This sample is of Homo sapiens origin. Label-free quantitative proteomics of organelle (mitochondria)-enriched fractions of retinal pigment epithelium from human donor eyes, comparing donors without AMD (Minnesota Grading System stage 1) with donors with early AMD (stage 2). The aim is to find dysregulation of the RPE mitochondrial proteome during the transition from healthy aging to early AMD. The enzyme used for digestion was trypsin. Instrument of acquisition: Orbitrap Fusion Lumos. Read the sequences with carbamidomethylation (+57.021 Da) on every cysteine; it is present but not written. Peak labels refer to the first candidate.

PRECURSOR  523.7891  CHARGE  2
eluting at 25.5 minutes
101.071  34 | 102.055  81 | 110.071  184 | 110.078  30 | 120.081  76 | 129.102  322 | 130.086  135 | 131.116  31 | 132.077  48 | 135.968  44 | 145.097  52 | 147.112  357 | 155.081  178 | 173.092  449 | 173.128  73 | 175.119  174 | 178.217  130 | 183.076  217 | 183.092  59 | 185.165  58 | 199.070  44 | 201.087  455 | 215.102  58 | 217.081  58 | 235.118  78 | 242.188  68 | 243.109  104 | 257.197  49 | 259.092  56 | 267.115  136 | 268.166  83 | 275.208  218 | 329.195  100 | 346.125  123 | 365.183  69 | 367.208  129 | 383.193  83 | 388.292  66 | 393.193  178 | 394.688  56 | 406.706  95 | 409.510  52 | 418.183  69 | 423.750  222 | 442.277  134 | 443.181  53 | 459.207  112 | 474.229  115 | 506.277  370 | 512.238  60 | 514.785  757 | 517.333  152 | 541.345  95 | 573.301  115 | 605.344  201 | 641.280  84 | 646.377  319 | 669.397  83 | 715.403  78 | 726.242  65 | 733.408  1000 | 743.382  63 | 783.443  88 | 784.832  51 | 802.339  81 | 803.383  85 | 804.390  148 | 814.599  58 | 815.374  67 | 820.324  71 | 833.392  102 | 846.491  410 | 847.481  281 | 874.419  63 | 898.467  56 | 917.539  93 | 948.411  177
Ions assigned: {"147.112": "y1 +K", "275.208": "y2 +K", "388.292": "y3 +I", "517.333": "y4 +E", "646.377": "y5 +E", "733.408": "y6 +S", "367.208": "y6²⁺", "846.491": "y7 +L", "423.750": "y7²⁺", "917.539": "y8 +A", "201.087": "b2 +EA", "129.102": "y1-H2O", "130.086": "y1-NH3", "257.197": "y2-H2O", "715.403": "y6-H2O", "183.076": "b2-H2O", "383.193": "b4-H2O", "512.238": "b5-H2O", "641.280": "b6-H2O", "102.055": "a1", "173.092": "a2", "514.785": "prec-H2O²⁺", "199.070": "int(SE-H2O)", "217.081": "int(SE)", "242.188": "int(IK)", "259.092": "int(EE)", "346.125": "int(SEE)", "459.207": "int(LSEE)"}
What it could be:
  EALSEEIKK, probability 99%
Precursor error: -1.8 ppm | Matched intensity: 56% | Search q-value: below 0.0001 | Species: Homo sapiens